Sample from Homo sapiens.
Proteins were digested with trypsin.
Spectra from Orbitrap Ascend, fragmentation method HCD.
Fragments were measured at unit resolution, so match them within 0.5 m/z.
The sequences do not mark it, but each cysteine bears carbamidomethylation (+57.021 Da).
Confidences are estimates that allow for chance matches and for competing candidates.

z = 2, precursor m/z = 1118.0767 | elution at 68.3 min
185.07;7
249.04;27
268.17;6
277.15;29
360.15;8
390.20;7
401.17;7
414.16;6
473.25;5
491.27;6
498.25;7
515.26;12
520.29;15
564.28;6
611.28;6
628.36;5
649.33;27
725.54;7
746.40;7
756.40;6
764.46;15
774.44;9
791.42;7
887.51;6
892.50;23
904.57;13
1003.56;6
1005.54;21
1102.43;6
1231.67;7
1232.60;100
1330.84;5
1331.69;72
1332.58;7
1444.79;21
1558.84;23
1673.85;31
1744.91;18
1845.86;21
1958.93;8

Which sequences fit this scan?
IYLTADNLVLNLQDESFTR[Label:13C(6)15N(4)] (high, 99%)

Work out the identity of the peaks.
1232.60 [y10], 1331.69 [y11], 1673.85 [y14], 277.15 [b2], 649.33 [y5], 249.04 [a2], 892.50 [y7], 1558.84 [y13], 1444.79 [y12], 1005.54 [y8], 1845.86 [y16], 1744.91 [y15], 764.46 [y6], 520.29 [y4], 904.57 [b8], 774.44 [b7-NH3], 1958.93 [y17], 791.42 [b7], 185.07 [y1], 746.40 [y6-H2O], 1332.58 [y11 M+1], 390.20 [b3], 1102.43 [y9-NH3], 491.27 [b4], 887.51 [b8-NH3], 268.17 [y2-H2O], 1003.56 [b9], 473.25 [b4-H2O]

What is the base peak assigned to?
The peak at m/z 1232.60 is y10: the last 10 residues (LNLQDESFTR), charge 1+.

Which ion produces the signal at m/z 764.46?
m/z 764.46 is labelled y6, which refers to the last 6 residues (DESFTR), charge 1+.